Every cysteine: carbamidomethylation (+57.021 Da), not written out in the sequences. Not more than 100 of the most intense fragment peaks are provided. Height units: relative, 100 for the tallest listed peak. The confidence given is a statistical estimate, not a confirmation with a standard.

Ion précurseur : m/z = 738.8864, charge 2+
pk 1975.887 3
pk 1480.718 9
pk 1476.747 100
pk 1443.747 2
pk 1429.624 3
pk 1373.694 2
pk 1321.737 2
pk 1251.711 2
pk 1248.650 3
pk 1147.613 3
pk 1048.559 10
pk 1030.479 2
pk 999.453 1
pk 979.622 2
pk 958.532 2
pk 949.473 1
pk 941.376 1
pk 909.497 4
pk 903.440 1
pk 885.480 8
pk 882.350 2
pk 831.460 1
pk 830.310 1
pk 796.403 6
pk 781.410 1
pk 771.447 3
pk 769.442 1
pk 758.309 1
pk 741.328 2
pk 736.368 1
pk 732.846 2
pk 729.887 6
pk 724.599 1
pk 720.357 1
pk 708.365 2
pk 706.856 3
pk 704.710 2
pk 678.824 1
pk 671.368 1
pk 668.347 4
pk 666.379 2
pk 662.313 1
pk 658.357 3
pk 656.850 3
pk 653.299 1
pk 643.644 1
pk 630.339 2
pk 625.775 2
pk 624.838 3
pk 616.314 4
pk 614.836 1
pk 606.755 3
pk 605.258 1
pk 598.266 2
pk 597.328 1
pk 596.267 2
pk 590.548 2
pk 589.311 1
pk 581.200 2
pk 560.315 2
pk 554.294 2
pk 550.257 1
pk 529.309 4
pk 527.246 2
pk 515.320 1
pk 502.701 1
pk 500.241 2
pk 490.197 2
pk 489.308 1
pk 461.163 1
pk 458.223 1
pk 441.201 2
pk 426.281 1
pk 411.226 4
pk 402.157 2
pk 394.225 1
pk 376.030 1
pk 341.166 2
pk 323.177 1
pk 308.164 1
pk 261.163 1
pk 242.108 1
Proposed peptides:
* EVTVYNLEPERK - 0.99
Formula: C65H105N17O22
Calculated monoisotopic mass: 1475.7620 Da
Error: -2.5 ppm
Explained intensity: 18%
Bonds covered: 7 of 11
Protein's organism: Homo sapiens
Measured neutral mass: 1475.758 Da
Assignments:
411.23,b4-H2O
529.31,y4
616.31,y10-NH3 2+
624.84,y10 2+
658.36,y5
729.89,precursor-H2O 2+
771.45,y6
885.48,y7
1048.56,y8
1147.61,y9
1248.65,y10

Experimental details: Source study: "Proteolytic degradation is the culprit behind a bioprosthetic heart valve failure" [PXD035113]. Taxonomy: Homo sapiens. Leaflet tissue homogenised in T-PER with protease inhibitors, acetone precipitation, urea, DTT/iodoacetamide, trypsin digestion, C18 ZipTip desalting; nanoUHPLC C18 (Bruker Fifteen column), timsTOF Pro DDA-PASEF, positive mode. The protease used was trypsin.